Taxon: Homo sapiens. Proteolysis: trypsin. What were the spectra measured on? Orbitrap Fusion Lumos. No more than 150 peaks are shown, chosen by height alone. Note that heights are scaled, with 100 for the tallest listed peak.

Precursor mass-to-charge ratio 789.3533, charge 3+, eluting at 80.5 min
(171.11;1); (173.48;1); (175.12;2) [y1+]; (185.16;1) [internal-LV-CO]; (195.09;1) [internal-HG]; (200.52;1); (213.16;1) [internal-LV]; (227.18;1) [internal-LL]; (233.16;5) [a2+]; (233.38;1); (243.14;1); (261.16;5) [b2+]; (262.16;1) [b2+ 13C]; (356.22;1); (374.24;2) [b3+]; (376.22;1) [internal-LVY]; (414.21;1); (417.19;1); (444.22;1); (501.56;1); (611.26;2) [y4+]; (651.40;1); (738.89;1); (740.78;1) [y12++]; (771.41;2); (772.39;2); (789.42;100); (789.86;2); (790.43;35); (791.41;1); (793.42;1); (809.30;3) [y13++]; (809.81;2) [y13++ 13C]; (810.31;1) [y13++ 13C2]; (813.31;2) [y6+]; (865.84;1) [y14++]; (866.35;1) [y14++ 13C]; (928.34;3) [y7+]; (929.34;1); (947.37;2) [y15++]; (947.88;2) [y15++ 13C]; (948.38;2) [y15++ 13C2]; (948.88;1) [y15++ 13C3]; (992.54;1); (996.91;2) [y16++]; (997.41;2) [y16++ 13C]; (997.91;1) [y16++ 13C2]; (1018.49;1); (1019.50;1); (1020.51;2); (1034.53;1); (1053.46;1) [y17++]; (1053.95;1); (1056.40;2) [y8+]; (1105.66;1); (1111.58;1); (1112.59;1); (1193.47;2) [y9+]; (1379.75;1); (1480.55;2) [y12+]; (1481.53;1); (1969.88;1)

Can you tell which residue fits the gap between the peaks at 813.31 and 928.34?
For a gap of 115.03, the match is aspartate (D), with residue mass 115.03.

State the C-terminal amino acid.
Residue: arginine (R).

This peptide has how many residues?
Residues: 19.

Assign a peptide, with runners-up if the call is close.
#1 FLLVYLHGDDHQDSDEFC[Carbamidomethyl]R (confidence 99%)

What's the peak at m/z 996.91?
The ion y16++ accounts for m/z 996.91: the last 16 residues (VYLHGDDHQDSDEFCR), charge 2+.

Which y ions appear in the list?
y1, y4, y6, y7, y8, y9, y12, y13, y14, y15, y16 and y17.

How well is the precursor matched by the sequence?
theoretical_mz=789.3551; error=-2.2 ppm.

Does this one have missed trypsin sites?
No missed cleavages.